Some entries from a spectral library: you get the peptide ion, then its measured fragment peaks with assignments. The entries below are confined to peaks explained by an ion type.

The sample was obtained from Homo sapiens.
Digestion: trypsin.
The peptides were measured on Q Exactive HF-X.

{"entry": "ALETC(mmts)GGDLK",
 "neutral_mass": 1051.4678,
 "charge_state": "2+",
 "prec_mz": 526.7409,
 "data": {"129.1020": [28, "y1-H2O"], "147.1120": [14, "y1"], "157.1330": [100, "a2"], "185.1280": [31, "b2"], "260.1960": [23, "y2"], "379.0760": [14, "C(mmts)GGD internal"], "489.2670": [17, "y5"], "739.3090": [28, "y7"], "868.3520": [36, "y8"]}}
Match probability: 0.99

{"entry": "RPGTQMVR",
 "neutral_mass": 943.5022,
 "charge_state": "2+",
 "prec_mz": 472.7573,
 "data": {"101.0710": [12, "imm. Q"], "104.0530": [11, "imm. M"], "112.0870": [19, "imm. R-NH3"], "157.1080": [13, "y1-H2O"], "158.0920": [26, "y1-NH3"], "175.1190": [100, "y1"], "257.1600": [8, "y2-NH3"], "394.7060": [7, "y7^2"], "463.7560": [11, "precursor-H2O^2"], "464.2450": [37, "precursor-NH3^2"], "540.2890": [15, "b5"], "643.3350": [7, "a6"], "671.3290": [17, "b6"], "691.3550": [19, "y6"], "742.4050": [13, "a7"], "770.3960": [7, "b7"], "788.4050": [24, "y7"]}}
Match probability: 0.99